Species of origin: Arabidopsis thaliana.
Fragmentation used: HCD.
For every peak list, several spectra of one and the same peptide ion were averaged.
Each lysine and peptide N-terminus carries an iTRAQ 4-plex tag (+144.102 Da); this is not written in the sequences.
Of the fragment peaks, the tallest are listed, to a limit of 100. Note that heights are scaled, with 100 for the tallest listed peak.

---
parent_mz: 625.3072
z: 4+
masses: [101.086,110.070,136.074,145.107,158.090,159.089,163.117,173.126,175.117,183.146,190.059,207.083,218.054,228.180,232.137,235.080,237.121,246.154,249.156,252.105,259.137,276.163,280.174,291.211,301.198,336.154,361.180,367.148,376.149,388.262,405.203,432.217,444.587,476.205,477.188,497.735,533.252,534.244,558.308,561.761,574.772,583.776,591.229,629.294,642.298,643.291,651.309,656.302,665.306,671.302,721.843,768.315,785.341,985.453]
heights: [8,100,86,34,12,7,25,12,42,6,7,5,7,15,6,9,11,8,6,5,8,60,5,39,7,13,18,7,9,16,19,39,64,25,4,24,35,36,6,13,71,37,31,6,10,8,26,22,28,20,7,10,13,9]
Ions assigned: imm. H 110.07; imm. Y 136.07; tag ion 145.11; y1-NH3 158.09; y1 175.12; b1 246.15; int. NH 252.11; y2-NH3 259.14; y2 276.16; y5^2 336.15; b2 361.18; y3 405.20; b5^2 432.22; b3 476.21; b6^2 497.74; b7^2 533.25; y4 534.24; b8-H2O^2 574.77; b8^2 583.78; b4 591.23; b9-H2O^2 656.30; b9^2 665.31; y5 671.30; b10^2 721.84; y6-NH3 768.32; y6 785.34; y8 985.45
Peptide: TDDDKMATYLASLNHEETR
Probability: 0.99
Runners-up: none
Modifications: only the fixed ones
Formula: C99[13C]6H168N28[15N]2O38S
Monoisotopic mass: 2497.1999 Da
Explained intensity: 70%
Bond coverage: 17 of 18
Residues whose order the peaks leave open: S12-L13